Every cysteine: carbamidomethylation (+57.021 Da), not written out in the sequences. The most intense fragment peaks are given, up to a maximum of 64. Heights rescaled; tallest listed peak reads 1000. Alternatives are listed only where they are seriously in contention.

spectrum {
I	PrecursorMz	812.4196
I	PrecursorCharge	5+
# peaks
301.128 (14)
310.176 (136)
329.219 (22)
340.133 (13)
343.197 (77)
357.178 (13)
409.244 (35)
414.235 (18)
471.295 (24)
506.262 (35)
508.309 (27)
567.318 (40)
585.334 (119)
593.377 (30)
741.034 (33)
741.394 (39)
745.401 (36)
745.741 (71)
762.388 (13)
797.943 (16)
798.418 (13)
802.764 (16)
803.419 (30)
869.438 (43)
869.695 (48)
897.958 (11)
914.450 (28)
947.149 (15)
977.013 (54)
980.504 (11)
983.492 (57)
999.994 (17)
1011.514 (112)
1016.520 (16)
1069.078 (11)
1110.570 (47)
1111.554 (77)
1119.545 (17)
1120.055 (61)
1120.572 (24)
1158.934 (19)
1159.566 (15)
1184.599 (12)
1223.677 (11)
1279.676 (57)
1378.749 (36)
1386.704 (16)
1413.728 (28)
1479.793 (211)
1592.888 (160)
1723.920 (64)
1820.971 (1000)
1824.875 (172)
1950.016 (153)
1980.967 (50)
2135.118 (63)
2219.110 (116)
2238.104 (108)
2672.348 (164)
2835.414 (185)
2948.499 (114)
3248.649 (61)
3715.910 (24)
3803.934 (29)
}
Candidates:
1) AALSKNPEAEVIYHEGDVGKEPMITVFGRNPAEVVYK (prob. 99%)
Monoisotopic mass: 4057.0619 Da; Precursor mass error: -0.1 ppm; Matched intensity: 81%; Protein match: Putative phosphomethylpyrimidine kinase (thiD, A0A060HDX8); Location: 432-468; Species: Nitrososphaera viennensis; Residues the ladder does not order: A1-S4, P7-E10, G16-D17, F27-E33, Y36-K37
Peak identities: 301.128 int YH, 310.176 y2, 329.219 int LSK, 343.197 b4, 409.244 y3, 414.235 int VGKE, 471.295 b5, 506.262 b10(2+), 508.309 y4, 567.318 b6-H2O, 585.334 b6, 745.401 y20(3+), 745.741 y20(3+) isotope, 762.388 b14(2+), 802.764 y22(3+), 983.492 y26(3+), 1011.514 b10, 1016.520 y27(3+), 1110.570 b11, 1119.545 b21(2+), 1159.566 b22-NH3(2+), 1223.677 b12, 1279.676 y11, 1378.749 y12, 1386.704 b13, 1479.793 y13, 1592.888 y14, 1723.920 y15, 1820.971 y16, 1824.875 b17, 1950.016 y17, 1980.967 b19, 2135.118 y19, 2238.104 b21, 2672.348 y24, 2835.414 y25, 2948.499 y26, 3715.910 y33

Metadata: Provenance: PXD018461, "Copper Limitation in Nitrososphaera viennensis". The specimen is from Nitrososphaera viennensis EN76. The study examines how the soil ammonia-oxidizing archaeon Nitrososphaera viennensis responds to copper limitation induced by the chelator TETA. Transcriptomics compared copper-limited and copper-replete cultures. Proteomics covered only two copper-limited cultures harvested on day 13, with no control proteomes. Sample details: strain: EN76; material: cells; treatment: copper limitation (TETA chelator); time: 13 days; extract: TRIzol protein extract. Enzymatic digestion was performed using trypsin. Measured on Q Exactive Plus. Where isotope peaks gave a fragment's charge, it was converted to its singly charged m/z.